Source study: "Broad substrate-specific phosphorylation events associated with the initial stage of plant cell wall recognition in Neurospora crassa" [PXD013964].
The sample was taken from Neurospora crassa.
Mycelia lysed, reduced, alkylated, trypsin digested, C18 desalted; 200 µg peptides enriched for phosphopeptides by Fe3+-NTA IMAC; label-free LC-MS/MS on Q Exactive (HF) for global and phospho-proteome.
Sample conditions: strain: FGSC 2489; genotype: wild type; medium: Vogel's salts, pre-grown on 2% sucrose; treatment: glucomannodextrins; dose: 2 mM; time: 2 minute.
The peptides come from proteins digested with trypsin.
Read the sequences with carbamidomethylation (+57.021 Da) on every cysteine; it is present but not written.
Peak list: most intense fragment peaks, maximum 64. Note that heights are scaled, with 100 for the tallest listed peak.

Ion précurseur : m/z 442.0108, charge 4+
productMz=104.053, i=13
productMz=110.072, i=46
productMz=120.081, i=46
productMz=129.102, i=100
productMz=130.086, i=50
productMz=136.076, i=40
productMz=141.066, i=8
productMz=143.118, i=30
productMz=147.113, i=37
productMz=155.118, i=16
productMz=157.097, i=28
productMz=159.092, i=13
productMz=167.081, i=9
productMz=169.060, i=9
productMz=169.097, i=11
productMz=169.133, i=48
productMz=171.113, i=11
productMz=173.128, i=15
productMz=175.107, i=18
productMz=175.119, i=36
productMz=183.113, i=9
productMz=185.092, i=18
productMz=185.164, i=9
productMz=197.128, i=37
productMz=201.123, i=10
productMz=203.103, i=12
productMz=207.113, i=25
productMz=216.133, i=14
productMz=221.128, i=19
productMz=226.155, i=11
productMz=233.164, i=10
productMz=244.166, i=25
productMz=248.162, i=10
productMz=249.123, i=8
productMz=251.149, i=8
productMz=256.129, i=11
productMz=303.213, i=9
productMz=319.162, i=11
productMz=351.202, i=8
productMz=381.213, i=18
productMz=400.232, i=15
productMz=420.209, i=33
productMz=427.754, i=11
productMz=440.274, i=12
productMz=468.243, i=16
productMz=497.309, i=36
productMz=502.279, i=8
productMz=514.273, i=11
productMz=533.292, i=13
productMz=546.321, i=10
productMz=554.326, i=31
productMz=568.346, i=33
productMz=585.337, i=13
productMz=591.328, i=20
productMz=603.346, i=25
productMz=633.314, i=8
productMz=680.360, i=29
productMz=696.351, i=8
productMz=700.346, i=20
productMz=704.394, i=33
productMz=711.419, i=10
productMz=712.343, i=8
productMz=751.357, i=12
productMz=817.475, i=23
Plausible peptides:
- KPASLAPSPVITGSSKPK (0.99)
Formula: C79H137N21O24 | Theoretical neutral mass: 1764.0145 Da | Mass error: -0.2 ppm | Explained intensity: 33% | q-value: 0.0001 | Organism: Neurospora crassa | Precursor neutral mass: 1764.014 Da | Stretches of unproven order: K1-P2, A3-L5, P7-V10, S14-K16
Annotation:
| m/z | ion |
|---|---|
| 147.11 | y1 |
| 244.17 | y2 |
| 546.32 | y5 |
| 603.35 | y6 |
| 704.39 | y7 |
| 817.48 | y8 |
| 226.16 | b2 |
| 497.31 | b5 |
| 568.35 | b6 |
| 129.10 | y1-H2O |
| 130.09 | y1-NH3 |
| 585.34 | y6-H2O |
| 256.13 | internal PAS |
| 381.21 | internal PSPV |